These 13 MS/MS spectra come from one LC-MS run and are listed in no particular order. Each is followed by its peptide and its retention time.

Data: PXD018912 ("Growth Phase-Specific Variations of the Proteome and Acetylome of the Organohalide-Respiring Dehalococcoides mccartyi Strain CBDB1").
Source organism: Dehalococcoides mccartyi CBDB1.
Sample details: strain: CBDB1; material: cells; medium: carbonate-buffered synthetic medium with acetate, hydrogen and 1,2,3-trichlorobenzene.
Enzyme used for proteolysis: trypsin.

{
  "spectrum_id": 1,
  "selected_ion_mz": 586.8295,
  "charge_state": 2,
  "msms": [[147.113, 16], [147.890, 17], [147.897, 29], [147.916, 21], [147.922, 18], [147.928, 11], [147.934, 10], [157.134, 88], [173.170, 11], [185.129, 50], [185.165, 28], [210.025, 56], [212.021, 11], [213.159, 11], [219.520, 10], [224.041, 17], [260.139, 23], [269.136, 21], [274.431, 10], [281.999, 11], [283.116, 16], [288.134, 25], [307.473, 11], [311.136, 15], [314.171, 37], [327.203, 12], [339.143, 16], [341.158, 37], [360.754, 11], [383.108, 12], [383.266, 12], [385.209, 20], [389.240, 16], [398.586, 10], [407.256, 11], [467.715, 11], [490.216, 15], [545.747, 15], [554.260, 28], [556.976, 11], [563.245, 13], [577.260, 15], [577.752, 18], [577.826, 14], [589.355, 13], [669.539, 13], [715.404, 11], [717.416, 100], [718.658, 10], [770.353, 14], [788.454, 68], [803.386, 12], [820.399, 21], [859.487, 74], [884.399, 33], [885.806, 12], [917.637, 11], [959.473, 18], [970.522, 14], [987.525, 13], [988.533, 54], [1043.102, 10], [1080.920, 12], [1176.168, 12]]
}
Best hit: ALEAAGATVEIK, probability 99%
Peak annotations:
mz,ion
147.113,y1
157.134,a2
185.129,b2
314.171,b3
385.209,b4
389.240,y3
577.826,precursor-H2O^2
589.355,y5
717.416,y7
788.454,y8
859.487,y9
970.522,y10-H2O
988.533,y10
Retention time: 48.5 min

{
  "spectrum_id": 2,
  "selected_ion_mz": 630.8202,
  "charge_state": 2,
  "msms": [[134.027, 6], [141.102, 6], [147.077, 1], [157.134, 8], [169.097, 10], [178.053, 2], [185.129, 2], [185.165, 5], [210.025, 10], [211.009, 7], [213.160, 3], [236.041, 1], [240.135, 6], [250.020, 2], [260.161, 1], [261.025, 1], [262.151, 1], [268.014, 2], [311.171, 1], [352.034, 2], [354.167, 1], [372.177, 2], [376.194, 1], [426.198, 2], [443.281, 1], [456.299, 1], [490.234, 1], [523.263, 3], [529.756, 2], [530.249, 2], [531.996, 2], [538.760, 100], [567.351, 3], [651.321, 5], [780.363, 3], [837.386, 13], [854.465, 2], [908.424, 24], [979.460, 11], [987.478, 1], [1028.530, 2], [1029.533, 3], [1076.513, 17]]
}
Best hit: AIPAAGEQFNSR, probability 99%
Peak annotations:
mz,ion
141.102,int(PA-CO)
157.134,a2
169.097,int(PA)
185.129,b2
240.135,int(PAA)
262.151,y2
376.194,y3
426.198,int(PAAGE)
490.234,y9^2
523.263,y4
529.756,y10-H2O^2
530.249,y10-NH3^2
538.760,y10^2
651.321,y5
780.363,y6
837.386,y7
908.424,y8
979.460,y9
1076.513,y10
Retention time: 37.2 min

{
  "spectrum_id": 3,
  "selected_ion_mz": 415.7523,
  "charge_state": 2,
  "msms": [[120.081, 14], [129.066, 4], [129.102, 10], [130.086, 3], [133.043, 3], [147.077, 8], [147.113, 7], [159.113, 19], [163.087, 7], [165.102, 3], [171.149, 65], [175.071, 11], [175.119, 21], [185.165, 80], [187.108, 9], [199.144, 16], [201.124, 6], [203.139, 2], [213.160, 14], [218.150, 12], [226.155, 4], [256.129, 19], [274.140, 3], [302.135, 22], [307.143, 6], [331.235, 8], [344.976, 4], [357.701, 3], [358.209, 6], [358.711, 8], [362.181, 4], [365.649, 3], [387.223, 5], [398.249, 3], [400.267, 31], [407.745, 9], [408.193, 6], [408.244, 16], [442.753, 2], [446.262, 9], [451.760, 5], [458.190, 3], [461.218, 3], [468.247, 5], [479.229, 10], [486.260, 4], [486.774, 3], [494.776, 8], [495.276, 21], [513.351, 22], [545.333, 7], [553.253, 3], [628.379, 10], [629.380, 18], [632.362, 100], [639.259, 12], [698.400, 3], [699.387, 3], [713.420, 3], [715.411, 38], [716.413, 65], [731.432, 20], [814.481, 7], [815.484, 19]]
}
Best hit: VVSVDIAK, probability 99%
Peak annotations:
mz,ion
129.102,y1-H2O
130.086,y1-NH3
147.113,y1
171.149,a2
199.144,b2
201.124,y2-NH3
218.150,y2
302.135,int(SVD)
331.235,y3
446.262,y4
545.333,y5
632.362,y6
713.420,y7-H2O
731.432,y7
Retention time: 32.8 min

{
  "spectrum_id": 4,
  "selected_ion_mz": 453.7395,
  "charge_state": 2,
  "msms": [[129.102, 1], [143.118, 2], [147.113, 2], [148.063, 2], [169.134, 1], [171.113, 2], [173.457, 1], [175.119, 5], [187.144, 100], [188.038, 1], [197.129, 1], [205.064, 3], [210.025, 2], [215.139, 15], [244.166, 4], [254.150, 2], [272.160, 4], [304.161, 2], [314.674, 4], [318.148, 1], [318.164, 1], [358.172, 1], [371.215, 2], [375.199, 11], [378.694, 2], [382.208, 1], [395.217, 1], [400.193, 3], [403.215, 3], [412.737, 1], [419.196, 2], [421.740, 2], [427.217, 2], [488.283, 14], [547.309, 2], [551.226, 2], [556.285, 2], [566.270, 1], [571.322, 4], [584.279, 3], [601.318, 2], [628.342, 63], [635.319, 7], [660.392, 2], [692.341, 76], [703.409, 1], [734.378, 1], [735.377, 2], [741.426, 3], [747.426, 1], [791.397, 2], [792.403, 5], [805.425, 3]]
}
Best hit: TLGM[Oxidation]IAER, probability 99%
Peak annotations:
mz,ion
143.118,int(LG-CO)
171.113,int(LG)
175.119,y1
187.144,a2
197.129,b2-H2O
205.064,int(GM[Oxidation])
215.139,b2
244.166,a3
254.150,b3-H2O
272.160,b3
304.161,y2
318.148,int(LGM[Oxidation])
318.164,y5^2
358.172,y3-NH3
371.215,y7-CH4SO^2
375.199,y3
403.215,y7^2
419.196,b4
421.740,precursor-CH4SO^2
488.283,y4
571.322,y5-CH4SO
628.342,y6-CH4SO
635.319,y5
692.341,y6
741.426,y7-CH4SO
805.425,y7
Retention time: 30.8 min

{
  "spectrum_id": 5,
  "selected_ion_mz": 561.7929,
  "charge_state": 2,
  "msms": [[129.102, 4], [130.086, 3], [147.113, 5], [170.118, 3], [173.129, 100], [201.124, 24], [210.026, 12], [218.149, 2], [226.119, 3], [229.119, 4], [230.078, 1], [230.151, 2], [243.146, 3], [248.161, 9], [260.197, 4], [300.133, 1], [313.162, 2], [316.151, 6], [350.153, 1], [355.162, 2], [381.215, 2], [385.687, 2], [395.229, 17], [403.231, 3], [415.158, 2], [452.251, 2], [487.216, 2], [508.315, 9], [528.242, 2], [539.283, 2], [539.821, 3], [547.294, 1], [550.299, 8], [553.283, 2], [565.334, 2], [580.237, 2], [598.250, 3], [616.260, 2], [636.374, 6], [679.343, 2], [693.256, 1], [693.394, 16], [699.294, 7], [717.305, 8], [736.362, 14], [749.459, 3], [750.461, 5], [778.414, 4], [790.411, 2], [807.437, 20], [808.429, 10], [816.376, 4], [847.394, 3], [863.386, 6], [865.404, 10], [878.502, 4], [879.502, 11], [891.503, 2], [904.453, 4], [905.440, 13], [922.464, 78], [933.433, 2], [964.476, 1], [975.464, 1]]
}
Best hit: SLDNGQIFTK, probability 99%
Peak annotations:
mz,ion
129.102,y1-H2O
130.086,y1-NH3
147.113,y1
173.129,a2
201.124,b2
229.119,int(LD)
230.078,int(DN)
230.151,y2-H2O
248.161,y2
300.133,int(NGQ)
316.151,b3
395.229,y3
415.158,int(DNGQ)
487.216,b5
508.315,y4
553.283,precursor-NH3^2
598.250,b6-NH3
636.374,y5
693.394,y6
790.411,y7-NH3
807.437,y7
904.453,y8-H2O
905.440,y8-NH3
922.464,y8
Retention time: 50.5 min

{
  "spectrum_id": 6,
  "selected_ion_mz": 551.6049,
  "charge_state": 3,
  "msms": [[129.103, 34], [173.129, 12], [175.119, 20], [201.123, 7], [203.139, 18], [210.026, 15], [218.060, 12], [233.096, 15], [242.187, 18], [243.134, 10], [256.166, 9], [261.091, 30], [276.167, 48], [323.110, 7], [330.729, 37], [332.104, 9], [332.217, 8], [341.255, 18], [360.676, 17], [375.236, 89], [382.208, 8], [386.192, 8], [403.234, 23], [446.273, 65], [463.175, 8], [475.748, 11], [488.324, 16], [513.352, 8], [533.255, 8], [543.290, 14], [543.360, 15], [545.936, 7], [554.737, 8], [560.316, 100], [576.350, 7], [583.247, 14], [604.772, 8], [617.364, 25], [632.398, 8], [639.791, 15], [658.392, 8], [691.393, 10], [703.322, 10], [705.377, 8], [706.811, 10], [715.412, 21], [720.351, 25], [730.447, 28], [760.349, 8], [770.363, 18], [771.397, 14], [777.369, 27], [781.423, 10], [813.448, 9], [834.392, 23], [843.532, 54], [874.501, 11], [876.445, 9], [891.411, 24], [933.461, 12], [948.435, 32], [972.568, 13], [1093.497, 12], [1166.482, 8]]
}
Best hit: IKVFGC[Carbamidomethyl]GGGGC[Carbamidomethyl]NAVTR, probability 99%
Peak annotations:
mz,ion
173.129,int(VT-CO)
175.119,y1
201.123,int(VT)
218.060,int(GC[Carbamidomethyl])
242.187,b2
276.167,y2
332.104,int(GC[Carbamidomethyl]N)
341.255,b3
360.676,y6^2
375.236,y3
446.273,y4
488.324,b4
543.290,y5-NH3
545.936,precursor-NH3^3
554.737,y11^2
560.316,y5
583.247,y12^2
639.791,b13^2
703.322,y6-NH3
705.377,b6
720.351,y6
760.349,y7-NH3
770.363,y15^2
777.369,y7
834.392,y8
876.445,b9
891.411,y9
933.461,b10
948.435,y10
1093.497,b11
Retention time: 62.0 min

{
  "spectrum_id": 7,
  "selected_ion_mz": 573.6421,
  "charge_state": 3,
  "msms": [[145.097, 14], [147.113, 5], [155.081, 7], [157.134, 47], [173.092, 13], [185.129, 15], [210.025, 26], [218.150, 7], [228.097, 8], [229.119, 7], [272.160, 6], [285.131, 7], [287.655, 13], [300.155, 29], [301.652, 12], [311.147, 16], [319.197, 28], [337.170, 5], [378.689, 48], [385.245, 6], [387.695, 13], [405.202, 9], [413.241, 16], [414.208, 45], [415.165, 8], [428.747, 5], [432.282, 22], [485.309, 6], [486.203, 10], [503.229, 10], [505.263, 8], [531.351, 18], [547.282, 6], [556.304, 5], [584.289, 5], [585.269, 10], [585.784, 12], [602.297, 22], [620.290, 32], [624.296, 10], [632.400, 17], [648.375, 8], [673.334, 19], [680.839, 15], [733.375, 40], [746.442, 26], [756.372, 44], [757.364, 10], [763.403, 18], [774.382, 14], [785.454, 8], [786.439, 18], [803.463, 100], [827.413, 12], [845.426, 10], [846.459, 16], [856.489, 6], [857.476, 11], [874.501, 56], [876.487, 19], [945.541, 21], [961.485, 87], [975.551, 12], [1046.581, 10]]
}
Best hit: QGVM[Oxidation]AVATAAGNTVITAK, probability 99%
Peak annotations:
mz,ion
145.097,int(AT-CO)
147.113,y1
155.081,int(AT-H2O)
173.092,int(AT)
218.150,y2
272.160,int(VAT)
319.197,y3
385.245,int(VITA)
415.165,b4-NH3
428.747,y9-H2O^2
432.282,y4
486.203,b5-NH3
503.229,b5
531.351,y5
584.289,b6-H2O
585.269,b6-NH3
602.297,b6
632.400,y6
673.334,b7
746.442,y7
756.372,b8-H2O
774.382,b8
785.454,y8-H2O
786.439,y8-NH3
803.463,y8
827.413,b9-H2O
845.426,b9
856.489,y9-H2O
857.476,y9-NH3
874.501,y9
945.541,y10
1046.581,y11
Apparently also in the isolation window: AIDLIDEAASK (2+), giving b2 185.129, b3 300.155, b4 413.241, y5 505.263, y6 620.290, y7 733.375, y8 846.459, y9 961.485
Retention time: 56.7 min

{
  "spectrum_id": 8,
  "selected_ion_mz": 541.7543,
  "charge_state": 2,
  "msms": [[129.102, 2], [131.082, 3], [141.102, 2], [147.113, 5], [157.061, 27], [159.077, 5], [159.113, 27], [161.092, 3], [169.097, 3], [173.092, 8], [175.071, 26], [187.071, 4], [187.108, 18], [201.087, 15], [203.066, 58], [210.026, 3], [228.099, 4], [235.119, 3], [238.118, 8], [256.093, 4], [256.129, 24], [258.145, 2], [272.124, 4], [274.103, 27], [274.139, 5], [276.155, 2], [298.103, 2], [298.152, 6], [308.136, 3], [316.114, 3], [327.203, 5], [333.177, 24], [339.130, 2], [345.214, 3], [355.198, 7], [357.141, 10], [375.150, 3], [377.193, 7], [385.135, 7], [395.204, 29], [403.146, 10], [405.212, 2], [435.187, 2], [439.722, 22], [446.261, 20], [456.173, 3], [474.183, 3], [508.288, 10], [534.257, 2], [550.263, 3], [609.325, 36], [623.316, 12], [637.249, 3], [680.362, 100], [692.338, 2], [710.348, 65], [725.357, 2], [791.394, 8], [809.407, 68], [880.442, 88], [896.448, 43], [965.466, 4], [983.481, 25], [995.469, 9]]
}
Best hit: SDAEAYLGEK, probability 99%
Peak annotations:
mz,ion
129.102,y1-H2O
147.113,y1
159.077,int(DA-CO)
173.092,int(AE-CO)
175.071,a2
187.071,int(DA)
201.087,int(AE)
203.066,b2
256.093,b3-H2O
258.145,y2-H2O
272.124,int(AEA)
274.103,b3
276.155,y2
298.103,int(DAE-H2O)
316.114,int(DAE)
333.177,y3
375.150,a4
385.135,b4-H2O
403.146,b4
405.212,int(AYLG)
435.187,int(AEAY)
446.261,y4
456.173,b5-H2O
474.183,b5
609.325,y5
637.249,b6
680.362,y6
791.394,y7-H2O
809.407,y7
880.442,y8
995.469,y9
Retention time: 34.4 min

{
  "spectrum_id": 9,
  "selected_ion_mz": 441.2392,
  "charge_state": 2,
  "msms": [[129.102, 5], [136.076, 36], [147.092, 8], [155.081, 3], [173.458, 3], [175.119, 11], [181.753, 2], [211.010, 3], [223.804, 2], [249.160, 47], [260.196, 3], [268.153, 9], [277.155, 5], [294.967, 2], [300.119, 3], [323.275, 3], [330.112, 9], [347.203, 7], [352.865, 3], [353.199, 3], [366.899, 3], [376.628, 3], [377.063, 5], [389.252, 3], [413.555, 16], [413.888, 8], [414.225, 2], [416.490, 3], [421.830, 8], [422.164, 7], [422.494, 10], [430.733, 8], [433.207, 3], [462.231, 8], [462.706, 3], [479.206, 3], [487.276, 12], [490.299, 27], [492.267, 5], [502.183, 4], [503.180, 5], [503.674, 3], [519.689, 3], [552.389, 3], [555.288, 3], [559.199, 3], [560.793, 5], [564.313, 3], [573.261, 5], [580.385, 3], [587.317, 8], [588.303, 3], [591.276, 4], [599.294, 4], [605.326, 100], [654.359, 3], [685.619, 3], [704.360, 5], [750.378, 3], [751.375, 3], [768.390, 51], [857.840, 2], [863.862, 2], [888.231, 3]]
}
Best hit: LYDTTLR, probability 98%
Peak annotations:
mz,ion
136.076,imm Y
175.119,y1
249.160,a2
277.155,b2
389.252,y3
490.299,y4
587.317,y5-H2O
588.303,y5-NH3
605.326,y5
750.378,y6-H2O
768.390,y6
Retention time: 33.9 min

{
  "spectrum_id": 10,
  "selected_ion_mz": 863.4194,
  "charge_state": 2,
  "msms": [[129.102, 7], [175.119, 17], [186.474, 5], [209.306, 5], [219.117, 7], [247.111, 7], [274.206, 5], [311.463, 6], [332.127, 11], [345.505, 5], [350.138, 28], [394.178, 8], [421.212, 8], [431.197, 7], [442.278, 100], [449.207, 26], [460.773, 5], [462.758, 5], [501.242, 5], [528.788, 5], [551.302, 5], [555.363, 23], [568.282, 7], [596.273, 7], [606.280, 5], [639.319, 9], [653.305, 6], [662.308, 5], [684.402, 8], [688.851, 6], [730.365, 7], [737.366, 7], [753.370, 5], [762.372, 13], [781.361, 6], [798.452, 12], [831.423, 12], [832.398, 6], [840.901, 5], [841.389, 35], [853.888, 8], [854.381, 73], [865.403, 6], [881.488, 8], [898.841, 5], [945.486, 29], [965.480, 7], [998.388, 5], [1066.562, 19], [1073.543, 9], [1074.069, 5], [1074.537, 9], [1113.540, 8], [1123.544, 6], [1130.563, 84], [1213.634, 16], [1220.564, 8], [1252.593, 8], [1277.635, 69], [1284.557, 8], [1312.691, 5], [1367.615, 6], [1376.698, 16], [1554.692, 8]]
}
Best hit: TTM[Oxidation]VFGQM[Oxidation]NELPAVR, probability 99%
Peak annotations:
mz,ion
175.119,y1
219.117,int(M[Oxidation]V-CO)
247.111,int(M[Oxidation]V)
332.127,b3-H2O
350.138,b3
394.178,int(M[Oxidation]VF)
421.212,a4
431.197,b4-H2O
442.278,y4
449.207,b4
555.363,y5
568.282,a5
596.273,b5
639.319,y11^2
653.305,b6
684.402,y6
688.851,y12^2
753.370,y13-H2O^2
762.372,y13^2
781.361,b7
798.452,y7
831.423,precursor-CH4SO^2
881.488,y8-CH4SO
945.486,y8
1066.562,y10-CH4SO
1073.543,y9
1074.537,y9 13C
1113.540,y10-NH3
1130.563,y10
1213.634,y11-CH4SO
1220.564,b11-CH4SO
1277.635,y11
1284.557,b11
1376.698,y12
Retention time: 59.7 min

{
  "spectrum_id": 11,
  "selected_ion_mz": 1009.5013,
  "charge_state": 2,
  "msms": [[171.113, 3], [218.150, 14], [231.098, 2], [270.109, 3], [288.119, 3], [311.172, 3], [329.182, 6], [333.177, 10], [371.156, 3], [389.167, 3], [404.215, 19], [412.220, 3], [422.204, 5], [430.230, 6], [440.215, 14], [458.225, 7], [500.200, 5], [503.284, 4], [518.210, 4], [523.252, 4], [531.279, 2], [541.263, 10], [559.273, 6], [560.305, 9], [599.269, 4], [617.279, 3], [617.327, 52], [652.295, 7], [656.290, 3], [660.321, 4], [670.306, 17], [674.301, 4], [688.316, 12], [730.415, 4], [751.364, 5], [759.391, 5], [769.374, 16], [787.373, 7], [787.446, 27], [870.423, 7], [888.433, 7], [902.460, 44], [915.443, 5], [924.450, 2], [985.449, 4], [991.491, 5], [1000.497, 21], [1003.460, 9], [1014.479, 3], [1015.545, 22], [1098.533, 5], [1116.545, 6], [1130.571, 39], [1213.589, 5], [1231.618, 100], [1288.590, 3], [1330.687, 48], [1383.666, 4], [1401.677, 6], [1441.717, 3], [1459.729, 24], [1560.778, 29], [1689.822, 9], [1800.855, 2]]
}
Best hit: GIGTETEVTDIDGIGGVADAK, probability 99%
Peak annotations:
mz,ion
171.113,b2
218.150,y2
231.098,int(TE)
270.109,int(GTE-H2O)
288.119,int(GTE)
311.172,b4-H2O
329.182,b4
333.177,y3
389.167,int(GTET)
404.215,y4
430.230,a5
440.215,b5-H2O
458.225,b5
503.284,y5
531.279,a6
541.263,b6-H2O
559.273,b6
560.305,y6
617.327,y7
660.321,a7
670.306,b7-H2O
688.316,b7
730.415,y8
769.374,b8-H2O
870.423,b9-H2O
888.433,b9
902.460,y10
915.443,y19-H2O^2
924.450,y19^2
985.449,b10-H2O
1000.497,precursor-H2O^2
1003.460,b10
1015.545,y11
1098.533,b11-H2O
1116.545,b11
1130.571,y12
1231.618,y13
1288.590,b13
1330.687,y14
1383.666,b14-H2O
1401.677,b14
1441.717,y15-H2O
1459.729,y15
1560.778,y16
1689.822,y17
1800.855,b19
Retention time: 72.6 min

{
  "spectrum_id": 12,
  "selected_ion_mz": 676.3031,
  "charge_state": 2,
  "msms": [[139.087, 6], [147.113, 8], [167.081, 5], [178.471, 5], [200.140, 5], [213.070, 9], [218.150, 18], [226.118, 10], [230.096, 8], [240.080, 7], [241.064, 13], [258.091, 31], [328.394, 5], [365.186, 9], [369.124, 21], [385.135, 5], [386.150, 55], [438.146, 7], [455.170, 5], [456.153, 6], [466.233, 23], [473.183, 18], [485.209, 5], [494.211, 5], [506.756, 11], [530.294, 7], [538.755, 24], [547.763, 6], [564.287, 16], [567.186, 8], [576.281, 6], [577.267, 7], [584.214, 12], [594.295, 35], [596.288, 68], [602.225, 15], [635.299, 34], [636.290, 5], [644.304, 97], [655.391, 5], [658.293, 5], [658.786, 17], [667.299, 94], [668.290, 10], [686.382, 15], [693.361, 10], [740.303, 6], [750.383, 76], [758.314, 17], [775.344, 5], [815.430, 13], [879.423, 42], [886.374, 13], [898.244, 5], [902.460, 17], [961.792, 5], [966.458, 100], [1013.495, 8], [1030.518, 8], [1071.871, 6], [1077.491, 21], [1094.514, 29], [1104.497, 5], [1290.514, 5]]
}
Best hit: C[Carbamidomethyl]PQSEGVQTM[Oxidation]AK, probability 99%
Peak annotations:
mz,ion
147.113,y1
200.140,y2-H2O
218.150,y2
226.118,int(PQ)
230.096,a2
240.080,b2-H2O
258.091,b2
365.186,y3
369.124,b3-NH3
386.150,b3
455.170,b4-H2O
456.153,b4-NH3
466.233,y4
473.183,b4
530.294,y5-CH4SO
538.755,y10-H2O^2
547.763,y10^2
564.287,y11-CH4SO^2
576.281,y5-H2O
577.267,y5-NH3
584.214,b5-H2O
594.295,y5
596.288,y11^2
602.225,b5
644.304,precursor-CH4SO^2
667.299,precursor-H2O^2
686.382,y7-CH4SO
693.361,y6
740.303,b7-H2O
750.383,y7
758.314,b7
815.430,y8-CH4SO
879.423,y8
886.374,b8
902.460,y9-CH4SO
966.458,y9
1030.518,y10-CH4SO
1077.491,y10-NH3
1094.514,y10
Retention time: 16.8 min

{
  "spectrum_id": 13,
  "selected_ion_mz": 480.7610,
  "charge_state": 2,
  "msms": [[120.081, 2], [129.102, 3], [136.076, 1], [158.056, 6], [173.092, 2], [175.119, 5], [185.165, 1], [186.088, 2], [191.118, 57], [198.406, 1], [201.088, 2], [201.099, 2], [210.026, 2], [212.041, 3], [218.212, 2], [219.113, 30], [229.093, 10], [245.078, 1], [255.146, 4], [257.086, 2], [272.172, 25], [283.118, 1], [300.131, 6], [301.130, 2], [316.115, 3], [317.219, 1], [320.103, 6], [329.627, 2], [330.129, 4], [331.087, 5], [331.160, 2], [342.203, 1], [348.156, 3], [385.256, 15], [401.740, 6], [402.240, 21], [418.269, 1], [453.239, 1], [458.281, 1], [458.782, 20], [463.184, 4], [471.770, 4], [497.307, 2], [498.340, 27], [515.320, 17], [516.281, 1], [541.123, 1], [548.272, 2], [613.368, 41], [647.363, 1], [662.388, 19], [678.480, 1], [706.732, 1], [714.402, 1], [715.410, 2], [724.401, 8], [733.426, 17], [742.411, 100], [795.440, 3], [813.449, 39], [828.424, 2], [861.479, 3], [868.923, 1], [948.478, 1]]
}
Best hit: FAEDLLPR, probability 99%
Peak annotations:
mz,ion
120.081,imm F
173.092,int(AE-CO)
175.119,y1
191.118,a2
201.088,int(AE)
219.113,b2
245.078,int(ED)
255.146,y2-NH3
272.172,y2
316.115,int(AED)
342.203,int(DLL)
348.156,b3
385.256,y3
463.184,b4
498.340,y4
613.368,y5
724.401,y6-H2O
742.411,y6
795.440,y7-H2O
813.449,y7
Retention time: 61.1 min